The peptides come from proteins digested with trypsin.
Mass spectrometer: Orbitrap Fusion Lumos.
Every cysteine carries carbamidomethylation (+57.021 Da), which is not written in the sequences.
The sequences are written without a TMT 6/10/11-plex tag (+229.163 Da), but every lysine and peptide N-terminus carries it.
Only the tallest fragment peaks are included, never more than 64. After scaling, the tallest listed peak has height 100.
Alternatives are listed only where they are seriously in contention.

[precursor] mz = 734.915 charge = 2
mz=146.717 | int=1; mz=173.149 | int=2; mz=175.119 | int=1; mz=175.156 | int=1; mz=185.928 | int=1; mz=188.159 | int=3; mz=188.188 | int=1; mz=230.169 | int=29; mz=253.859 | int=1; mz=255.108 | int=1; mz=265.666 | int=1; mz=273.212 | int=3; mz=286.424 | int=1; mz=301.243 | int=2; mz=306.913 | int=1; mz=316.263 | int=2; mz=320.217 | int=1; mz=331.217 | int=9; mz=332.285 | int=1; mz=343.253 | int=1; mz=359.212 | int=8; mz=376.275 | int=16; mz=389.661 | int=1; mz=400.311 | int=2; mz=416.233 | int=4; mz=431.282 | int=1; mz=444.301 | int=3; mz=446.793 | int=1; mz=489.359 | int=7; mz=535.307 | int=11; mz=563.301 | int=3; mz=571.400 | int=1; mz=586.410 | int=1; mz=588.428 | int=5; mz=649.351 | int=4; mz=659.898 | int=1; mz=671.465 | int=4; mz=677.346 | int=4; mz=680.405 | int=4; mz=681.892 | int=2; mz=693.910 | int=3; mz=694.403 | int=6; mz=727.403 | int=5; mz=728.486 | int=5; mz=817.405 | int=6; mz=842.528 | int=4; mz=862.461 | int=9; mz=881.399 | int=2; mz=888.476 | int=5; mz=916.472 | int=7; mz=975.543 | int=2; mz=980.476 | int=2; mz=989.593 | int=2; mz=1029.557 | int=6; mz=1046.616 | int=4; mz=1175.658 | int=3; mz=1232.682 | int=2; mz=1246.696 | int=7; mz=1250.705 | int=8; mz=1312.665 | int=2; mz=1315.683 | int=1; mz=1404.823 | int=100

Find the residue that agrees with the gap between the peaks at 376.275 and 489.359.
The interval measures 113.084 and matches leucine or isoleucine (L/I), residue mass 113.084.

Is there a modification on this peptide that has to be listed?
Yes. To be listed: oxidation on M6.

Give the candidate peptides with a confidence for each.
EGFNGM[+15.9949]VIK
Est. probability: 0.99

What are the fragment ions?
376.275	y1
489.359	y2
588.428	y3
359.212	b1
416.233	b2
563.301	b3
677.346	b4
881.399	b6
980.476	b7
571.400	y3-NH3
671.465	y4-CH4SO
728.486	y5-CH4SO
842.528	y6-CH4SO
989.593	y7-CH4SO
1046.616	y8-CH4SO
817.405	b6-CH4SO
916.472	b7-CH4SO
1029.557	b8-CH4SO
331.217	a1
535.307	a3
649.351	a4
230.169	whole tag